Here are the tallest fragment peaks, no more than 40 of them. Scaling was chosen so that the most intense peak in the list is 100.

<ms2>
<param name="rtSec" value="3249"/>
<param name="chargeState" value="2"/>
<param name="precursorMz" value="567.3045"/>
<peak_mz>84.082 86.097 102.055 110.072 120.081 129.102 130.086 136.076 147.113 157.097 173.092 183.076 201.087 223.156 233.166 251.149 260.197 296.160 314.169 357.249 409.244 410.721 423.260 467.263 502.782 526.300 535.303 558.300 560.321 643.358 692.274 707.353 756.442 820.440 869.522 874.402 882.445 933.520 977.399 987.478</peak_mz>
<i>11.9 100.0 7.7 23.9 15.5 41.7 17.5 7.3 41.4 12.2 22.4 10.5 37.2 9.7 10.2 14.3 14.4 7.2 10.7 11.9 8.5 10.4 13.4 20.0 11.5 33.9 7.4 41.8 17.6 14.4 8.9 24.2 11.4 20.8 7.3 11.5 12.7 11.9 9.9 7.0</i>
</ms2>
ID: EALLM[Oxidation]HYLK
Chance of being right: 0.99
Formula: C52H84N12O14S | Theoretical neutral mass: 1132.5951 Da | Mass error: -0.5 ppm | Intensity explained: 80% | Backbone bonds with an ion: 8 of 8 | Protein: Zinc finger protein Rlf (RLF, Q13129)
Annotation:
84.082 → Imm-K-NH3
86.097 → Imm-L/I
102.055 → a1
110.072 → Imm-H
129.102 → y1-H2O
130.086 → y1-NH3
136.076 → Imm-Y
147.113 → y1
173.092 → a2
183.076 → b2-H2O
201.087 → b2
260.197 → y2
296.160 → b3-H2O
314.169 → b3
409.244 → b4-H2O
410.721 → y6++
423.260 → y3
467.263 → y7++
502.782 → y8++
535.303 → precursor-CH4SO++
558.300 → precursor-H2O++
560.321 → y4
643.358 → y5-CH4SO
707.353 → y5
756.442 → y6-CH4SO
820.440 → y6
869.522 → y7-CH4SO
874.402 → b7
933.520 → y7

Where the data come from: Sample from Homo sapiens. Digestion was done with trypsin. Peptide fragmentation: HCD.